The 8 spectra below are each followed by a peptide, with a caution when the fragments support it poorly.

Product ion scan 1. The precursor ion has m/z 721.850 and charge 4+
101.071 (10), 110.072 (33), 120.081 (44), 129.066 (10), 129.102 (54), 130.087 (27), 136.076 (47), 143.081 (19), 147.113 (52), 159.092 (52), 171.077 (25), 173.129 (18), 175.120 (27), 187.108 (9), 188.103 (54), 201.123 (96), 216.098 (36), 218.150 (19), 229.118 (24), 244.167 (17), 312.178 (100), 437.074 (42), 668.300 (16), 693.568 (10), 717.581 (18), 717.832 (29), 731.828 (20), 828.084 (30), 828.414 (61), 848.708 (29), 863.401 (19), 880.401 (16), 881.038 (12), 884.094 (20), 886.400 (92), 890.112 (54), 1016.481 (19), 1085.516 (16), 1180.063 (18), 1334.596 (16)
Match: NTWSILHTQ[Deamidated]GALVQGGYGHSSVYDHR 0.60 / NTWSILHTQGALVQGGYGHSSVYDHR with an M+1 precursor 0.25
Peak annotations (first sequence):
175.120,y1
312.178,y2
863.401,y7
1334.596,y12
731.828,y13²⁺
1085.516,y20²⁺
828.414,y23³⁺
216.098,b2
188.103,a2
101.071,imm. Q
110.072,imm. H
136.076,imm. Y
159.092,imm. W

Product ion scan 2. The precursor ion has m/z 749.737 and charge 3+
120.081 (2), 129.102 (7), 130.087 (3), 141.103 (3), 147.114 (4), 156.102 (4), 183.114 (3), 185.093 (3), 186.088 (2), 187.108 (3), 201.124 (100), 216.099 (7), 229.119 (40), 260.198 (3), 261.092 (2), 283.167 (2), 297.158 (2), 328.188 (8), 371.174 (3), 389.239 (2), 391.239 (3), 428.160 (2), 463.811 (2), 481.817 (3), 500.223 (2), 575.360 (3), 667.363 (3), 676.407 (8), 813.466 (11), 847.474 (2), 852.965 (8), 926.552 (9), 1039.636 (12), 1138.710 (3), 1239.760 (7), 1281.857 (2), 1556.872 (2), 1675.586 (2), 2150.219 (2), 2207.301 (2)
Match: DIVSQFGMETVILHTALMLK with an M+1 precursor 0.90
Monoisotopic mass: 2245.1850 Da; Cleavages seen: 13 of 19
Peak annotations:
147.114,y1
260.198,y2
391.239,y3
575.360,y5
676.407,y6
813.466,y7
926.552,y8
1039.636,y9
1138.710,y10
1239.760,y11
1556.872,y14
229.119,b2
328.188,b3
129.102,y1-H2O
130.087,y1-NH3
201.124,a2
187.108,internal VS
216.099,internal SQ
261.092,internal ME
120.081,imm. F

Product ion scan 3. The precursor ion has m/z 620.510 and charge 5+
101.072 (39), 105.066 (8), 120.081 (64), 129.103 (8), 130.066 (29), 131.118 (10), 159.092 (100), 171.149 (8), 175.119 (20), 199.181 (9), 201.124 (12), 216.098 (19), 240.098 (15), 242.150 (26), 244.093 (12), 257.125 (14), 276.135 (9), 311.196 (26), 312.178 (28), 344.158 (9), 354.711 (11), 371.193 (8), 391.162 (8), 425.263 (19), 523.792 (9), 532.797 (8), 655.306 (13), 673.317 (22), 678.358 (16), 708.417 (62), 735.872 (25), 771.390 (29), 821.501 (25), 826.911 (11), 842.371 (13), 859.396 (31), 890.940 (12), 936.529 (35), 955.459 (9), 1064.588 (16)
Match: LQETSNWLLSQQQ[Deamidated]ADGSFQDLSPVIHR 0.30 / LQETSNWLLSQQ[Deamidated]QADGSFQDLSPVIHR 0.30 / LQETSNWLLSQ[Deamidated]QQADGSFQDLSPVIHR 0.30 / LQETSNWLLSQQQADGSFQDLSPVIHR with an M+1 precursor 0.10
Peak annotations (first sequence):
175.119,y1
312.178,y2
425.263,y3
311.196,y5²⁺
708.417,y6
354.711,y6²⁺
821.501,y7
936.529,y8
1064.588,y9
532.797,y9²⁺
678.358,y12²⁺
735.872,y13²⁺
771.390,y14²⁺
242.150,b2
371.193,b3
673.317,b6
859.396,b7
523.792,y9-H2O²⁺
826.911,y15-H2O²⁺
890.940,y16-H2O²⁺
655.306,b6-H2O
842.371,b7-NH3
955.459,b8-NH3
201.124,internal LS
216.098,internal SQ
244.093,internal QD
257.125,internal QQ
276.135,internal FQ
344.158,internal SQQ
391.162,internal FQD
101.072,imm. Q
120.081,imm. F
159.092,imm. W

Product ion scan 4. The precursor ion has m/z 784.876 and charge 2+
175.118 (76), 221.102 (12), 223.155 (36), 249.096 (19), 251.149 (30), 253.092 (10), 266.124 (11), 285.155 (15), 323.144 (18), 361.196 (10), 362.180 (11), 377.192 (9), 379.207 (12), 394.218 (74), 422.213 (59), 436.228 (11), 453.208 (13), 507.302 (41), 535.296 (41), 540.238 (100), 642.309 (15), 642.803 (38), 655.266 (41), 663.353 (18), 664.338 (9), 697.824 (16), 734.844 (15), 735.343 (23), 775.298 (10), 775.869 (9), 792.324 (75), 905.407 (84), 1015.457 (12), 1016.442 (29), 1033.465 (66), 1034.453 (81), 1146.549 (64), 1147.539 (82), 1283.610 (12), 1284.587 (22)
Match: VGQHLQLHDSYDR with an M+1 precursor 0.75 / VGQHLQ[Deamidated]LHDSYDR 0.10
Peak annotations (first sequence):
175.118,y1
453.208,y3
540.238,y4
655.266,y5
792.324,y6
905.407,y7
1033.465,y8
1146.549,y9
1283.610,y10
642.309,y10²⁺
734.844,y12²⁺
285.155,b3
422.213,b4
535.296,b5
663.353,b6
775.298,y6-NH3
1015.457,y8-H2O
1016.442,y8-NH3
697.824,y11-NH3²⁺
394.218,a4
507.302,a5
775.869,precursor-NH3²⁺
223.155,internal HL-CO
251.149,internal HL
253.092,internal HD
266.124,internal QH
323.144,internal GQH
379.207,internal QHL
436.228,internal GQHL
735.343,y12²⁺+i

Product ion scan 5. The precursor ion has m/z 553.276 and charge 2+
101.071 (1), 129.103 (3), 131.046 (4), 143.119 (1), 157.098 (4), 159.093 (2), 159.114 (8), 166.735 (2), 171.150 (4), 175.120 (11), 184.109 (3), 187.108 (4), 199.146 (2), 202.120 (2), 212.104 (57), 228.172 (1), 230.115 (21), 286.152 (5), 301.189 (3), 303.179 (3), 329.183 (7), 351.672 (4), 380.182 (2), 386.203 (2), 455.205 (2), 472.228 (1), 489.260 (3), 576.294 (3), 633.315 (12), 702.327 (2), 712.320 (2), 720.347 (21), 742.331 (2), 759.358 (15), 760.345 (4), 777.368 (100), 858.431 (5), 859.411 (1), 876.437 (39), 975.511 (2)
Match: [Carbamyl]-SVVGSGSWQR 0.99
Monoisotopic mass: 1104.5312 Da; Cleavages seen: 9 of 9
Peak annotations:
175.120,y1
303.179,y2
489.260,y3
576.294,y4
633.315,y5
720.347,y6
777.368,y7
876.437,y8
975.511,y9
131.046,b1
230.115,b2
329.183,b3
386.203,b4
286.152,y2-NH3
472.228,y3-NH3
351.672,y6-H2O²⁺
759.358,y7-H2O
760.345,y7-NH3
380.182,y7-H2O²⁺
858.431,y8-H2O
859.411,y8-NH3
212.104,b2-H2O
202.120,a2
301.189,a3
129.103,internal VG-CO
157.098,internal VG
171.150,internal VV-CO
199.146,internal VV
101.071,imm. Q
159.093,imm. W

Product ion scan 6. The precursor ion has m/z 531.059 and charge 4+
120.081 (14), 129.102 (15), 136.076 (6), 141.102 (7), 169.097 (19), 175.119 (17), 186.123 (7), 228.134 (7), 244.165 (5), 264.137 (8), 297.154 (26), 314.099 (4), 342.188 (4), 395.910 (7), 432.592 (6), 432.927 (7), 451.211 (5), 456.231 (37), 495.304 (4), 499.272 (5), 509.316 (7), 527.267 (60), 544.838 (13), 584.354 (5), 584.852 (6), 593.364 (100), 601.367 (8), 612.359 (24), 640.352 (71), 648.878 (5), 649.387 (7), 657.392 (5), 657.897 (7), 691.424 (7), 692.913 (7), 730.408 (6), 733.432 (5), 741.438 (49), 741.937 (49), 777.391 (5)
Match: RGQNALPAQPAGLRPPKPPR 0.99
Monoisotopic mass: 2120.2079 Da; Cleavages seen: 11 of 19
Peak annotations:
175.119,y1
691.424,y6
509.316,y9²⁺
544.838,y10²⁺
593.364,y11²⁺
395.910,y11³⁺
657.392,y12²⁺
692.913,y13²⁺
741.438,y14²⁺
342.188,b3
456.231,b4
527.267,b5
264.137,b5²⁺
640.352,b6
584.852,y11-NH3²⁺
648.878,y12-NH3²⁺
499.272,a5
612.359,a6
141.102,internal PA-CO
169.097,internal PA
297.154,internal PAQ
495.304,internal PAGLR
657.897,y12²⁺+i
741.937,y14²⁺+i

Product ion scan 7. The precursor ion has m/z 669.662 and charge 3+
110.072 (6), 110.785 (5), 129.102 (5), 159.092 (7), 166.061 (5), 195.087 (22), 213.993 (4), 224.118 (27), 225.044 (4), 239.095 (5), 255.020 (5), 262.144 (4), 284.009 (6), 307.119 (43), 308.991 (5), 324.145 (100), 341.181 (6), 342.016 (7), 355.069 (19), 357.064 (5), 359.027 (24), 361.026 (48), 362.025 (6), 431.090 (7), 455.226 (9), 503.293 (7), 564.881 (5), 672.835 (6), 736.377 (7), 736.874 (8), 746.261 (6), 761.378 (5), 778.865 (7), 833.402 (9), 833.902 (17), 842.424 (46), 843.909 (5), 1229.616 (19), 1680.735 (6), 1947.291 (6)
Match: WHPDKNPENKEEAERK 0.90
Monoisotopic mass: 2005.9606 Da; Cleavages seen: 5 of 15
Peak annotations:
503.293,y4
761.378,y6
1229.616,y10
736.377,y12²⁺
842.424,y14²⁺
324.145,b2
129.102,y1-H2O
833.902,y14-NH3²⁺
341.181,internal PDK
455.226,internal PDKN
110.072,imm. H
159.092,imm. W
736.874,y12²⁺+i

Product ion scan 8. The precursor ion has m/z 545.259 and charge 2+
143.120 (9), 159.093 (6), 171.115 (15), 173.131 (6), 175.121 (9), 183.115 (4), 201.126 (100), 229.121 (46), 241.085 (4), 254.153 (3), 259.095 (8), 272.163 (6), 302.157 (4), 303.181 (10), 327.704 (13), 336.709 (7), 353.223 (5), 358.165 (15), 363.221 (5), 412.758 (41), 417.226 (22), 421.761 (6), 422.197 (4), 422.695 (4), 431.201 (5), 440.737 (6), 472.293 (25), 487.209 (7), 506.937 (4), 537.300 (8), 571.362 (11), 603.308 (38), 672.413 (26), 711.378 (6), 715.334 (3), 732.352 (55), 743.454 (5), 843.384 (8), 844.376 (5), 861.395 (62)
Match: DLEEWNQR 0.90
Monoisotopic mass: 1088.4887 Da; Cleavages seen: 6 of 7
Peak annotations:
175.121,y1
303.181,y2
417.226,y3
603.308,y4
302.157,y4²⁺
732.352,y5
861.395,y6
431.201,y6²⁺
229.121,b2
358.165,b3
487.209,b4
843.384,y6-H2O
844.376,y6-NH3
422.197,y6-H2O²⁺
201.126,a2
241.085,internal EE-H2O
259.095,internal EE
159.093,imm. W
422.695,y6-H2O²⁺+i

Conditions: The sample comes from Homo sapiens. The sample was digested using trypsin. These are HCD spectra.